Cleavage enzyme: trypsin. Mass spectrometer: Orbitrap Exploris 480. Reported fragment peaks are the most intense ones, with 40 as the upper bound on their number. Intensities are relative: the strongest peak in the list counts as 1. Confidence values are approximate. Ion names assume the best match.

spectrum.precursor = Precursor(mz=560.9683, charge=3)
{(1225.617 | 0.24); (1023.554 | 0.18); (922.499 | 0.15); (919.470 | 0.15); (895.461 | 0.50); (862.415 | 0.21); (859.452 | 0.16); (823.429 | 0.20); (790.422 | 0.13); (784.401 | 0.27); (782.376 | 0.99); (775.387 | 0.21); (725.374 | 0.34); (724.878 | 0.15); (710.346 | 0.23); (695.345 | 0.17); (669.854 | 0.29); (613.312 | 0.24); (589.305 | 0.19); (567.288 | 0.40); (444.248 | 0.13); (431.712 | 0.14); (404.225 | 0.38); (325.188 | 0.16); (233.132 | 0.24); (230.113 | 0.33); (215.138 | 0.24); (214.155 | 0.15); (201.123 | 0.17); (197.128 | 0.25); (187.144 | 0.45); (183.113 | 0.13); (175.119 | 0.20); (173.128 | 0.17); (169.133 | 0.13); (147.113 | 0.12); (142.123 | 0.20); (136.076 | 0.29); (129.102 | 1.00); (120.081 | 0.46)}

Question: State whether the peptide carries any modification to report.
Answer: None.

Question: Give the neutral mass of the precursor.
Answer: Multiplying (m/z − 1.00728) by 3 gives a neutral mass of 1679.883 Da.

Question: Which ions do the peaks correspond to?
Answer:
175.119 → y1 +R
404.225 → y4 +GAT
567.288 → y5 +Y
695.345 → y6 +Q
782.376 → y7 +S
895.461 → y8 +I
1023.554 → y9 +K
1225.617 → y11 +SD
613.312 → y11(2+)
669.854 → y12(2+) +L
784.401 → y14(2+) +TQ
215.138 → b2 +IT
724.878 → y13-18(2+)
725.374 → y13-17(2+)
197.128 → b2-18
325.188 → b3-18
187.144 → a2
173.128 → int. LS-28
183.113 → int. LS-18
201.123 → int. LS
230.113 → int. TQ
444.248 → int. LSDK
136.076 → immonium Y

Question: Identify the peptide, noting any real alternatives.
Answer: ITQLSDKISQYGATR
Conf.: very high, 99%

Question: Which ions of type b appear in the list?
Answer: b2.